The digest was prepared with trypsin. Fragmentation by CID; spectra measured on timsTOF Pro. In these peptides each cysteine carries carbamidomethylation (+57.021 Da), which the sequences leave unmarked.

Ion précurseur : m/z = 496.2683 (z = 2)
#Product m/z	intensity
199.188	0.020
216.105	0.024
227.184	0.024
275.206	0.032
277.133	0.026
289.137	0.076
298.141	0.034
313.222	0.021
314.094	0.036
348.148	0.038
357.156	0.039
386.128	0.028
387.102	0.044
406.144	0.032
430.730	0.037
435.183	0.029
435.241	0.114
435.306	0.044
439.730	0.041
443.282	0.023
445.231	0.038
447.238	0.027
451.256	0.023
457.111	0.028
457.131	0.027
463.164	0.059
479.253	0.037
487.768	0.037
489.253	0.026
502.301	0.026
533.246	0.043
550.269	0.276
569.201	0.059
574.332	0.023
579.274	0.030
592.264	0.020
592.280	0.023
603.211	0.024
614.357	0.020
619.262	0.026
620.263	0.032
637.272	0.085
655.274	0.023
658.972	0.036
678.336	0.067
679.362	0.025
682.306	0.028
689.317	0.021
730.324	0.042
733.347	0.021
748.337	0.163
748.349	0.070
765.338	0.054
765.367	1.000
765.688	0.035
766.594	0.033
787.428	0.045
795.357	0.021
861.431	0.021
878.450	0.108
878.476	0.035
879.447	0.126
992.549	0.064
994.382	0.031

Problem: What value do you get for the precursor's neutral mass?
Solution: From (m/z − 1.00728) × 2 we get 990.522 Da.

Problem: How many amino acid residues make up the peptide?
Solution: Residues: 8.

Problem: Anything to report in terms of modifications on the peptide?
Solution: Modifications to report: none.

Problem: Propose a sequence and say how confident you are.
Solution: LISQDCKK - 0.99

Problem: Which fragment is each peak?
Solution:
  275.206 y2
  289.137 internal CK
  430.730 y7-H2O++
  435.241 y3
  439.730 y7++
  533.246 y4-NH3
  550.269 y4
  678.336 y5
  748.337 y6-NH3
  765.367 y6
  861.431 y7-NH3
  878.450 y7

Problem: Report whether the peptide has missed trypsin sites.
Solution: missed=1; after K7.